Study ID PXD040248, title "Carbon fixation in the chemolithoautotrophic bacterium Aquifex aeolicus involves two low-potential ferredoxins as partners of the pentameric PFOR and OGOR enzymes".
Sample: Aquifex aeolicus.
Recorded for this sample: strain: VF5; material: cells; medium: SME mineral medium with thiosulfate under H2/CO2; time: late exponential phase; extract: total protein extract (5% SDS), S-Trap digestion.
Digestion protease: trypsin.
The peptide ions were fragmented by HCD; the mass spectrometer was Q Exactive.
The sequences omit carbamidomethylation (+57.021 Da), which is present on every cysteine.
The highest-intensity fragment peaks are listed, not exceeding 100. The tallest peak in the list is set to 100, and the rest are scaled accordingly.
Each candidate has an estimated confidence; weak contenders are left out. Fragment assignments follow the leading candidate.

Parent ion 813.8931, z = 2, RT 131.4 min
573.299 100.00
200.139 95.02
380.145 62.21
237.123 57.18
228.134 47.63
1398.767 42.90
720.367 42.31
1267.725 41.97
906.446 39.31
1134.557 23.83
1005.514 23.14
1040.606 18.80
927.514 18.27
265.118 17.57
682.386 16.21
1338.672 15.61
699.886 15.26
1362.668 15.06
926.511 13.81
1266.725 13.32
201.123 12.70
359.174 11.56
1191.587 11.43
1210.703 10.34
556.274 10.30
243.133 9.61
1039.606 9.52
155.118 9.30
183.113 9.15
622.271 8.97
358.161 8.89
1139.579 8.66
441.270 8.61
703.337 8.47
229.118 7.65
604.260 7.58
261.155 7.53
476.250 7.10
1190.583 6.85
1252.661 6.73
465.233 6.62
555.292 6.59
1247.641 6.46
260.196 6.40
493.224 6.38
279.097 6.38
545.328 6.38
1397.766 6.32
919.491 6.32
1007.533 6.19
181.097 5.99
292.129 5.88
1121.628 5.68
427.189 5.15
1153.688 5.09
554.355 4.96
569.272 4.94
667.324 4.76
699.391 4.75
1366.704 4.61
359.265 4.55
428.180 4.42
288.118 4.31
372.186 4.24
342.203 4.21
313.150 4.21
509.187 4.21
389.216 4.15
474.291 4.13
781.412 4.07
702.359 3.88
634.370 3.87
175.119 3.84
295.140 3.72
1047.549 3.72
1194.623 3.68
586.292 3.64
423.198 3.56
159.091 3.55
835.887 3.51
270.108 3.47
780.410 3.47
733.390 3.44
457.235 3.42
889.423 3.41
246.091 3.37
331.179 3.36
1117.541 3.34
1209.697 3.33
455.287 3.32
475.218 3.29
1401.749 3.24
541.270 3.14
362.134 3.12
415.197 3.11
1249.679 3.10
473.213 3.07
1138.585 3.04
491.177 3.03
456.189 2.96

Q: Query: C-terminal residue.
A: K = lysine.

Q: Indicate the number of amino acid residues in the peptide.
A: Residues: 13.

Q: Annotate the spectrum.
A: 261.155 y2 +NK, 389.216 y3 +Q, 476.250 y4 +S, 573.299 y5 +P, 720.367 y6 +F, 906.446 y7 +W, 1005.514 y8 +V, 1134.557 y9 +E, 1247.641 y10 +I, 1362.668 y11 +D, 265.118 b2 +TY, 380.145 b3 +D, 493.224 b4 +I, 622.271 b5 +E, 372.186 y3-NH3, 555.292 y5-H2O, 556.274 y5-NH3, 702.359 y6-H2O, 362.134 b3-H2O, 475.218 b4-H2O, 604.260 b5-H2O, 237.123 a2, 465.233 a4, 201.123 DI-CO internal, 229.118 DI internal, 243.133 IE internal, 279.097 YD internal, 295.140 PSQ-H2O internal, 313.150 PSQ internal, 342.203 IEV internal, 358.161 DIE internal, 415.197 EVW internal, 159.091 immonium W

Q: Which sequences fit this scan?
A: TYDIEVWFPSQNK (prob. 0.99)
Probable co-eluting peptide: NIMGGLLLMHADVIK (2+, m/z 812.95): 228.134 b2, 260.196 y2, 359.174 b3, 359.265 y3, 473.213 b5, 474.291 y4, 545.328 y5, 682.386 y6, 926.511 y8, 1209.697 y11, 1266.725 y12, 1397.766 y13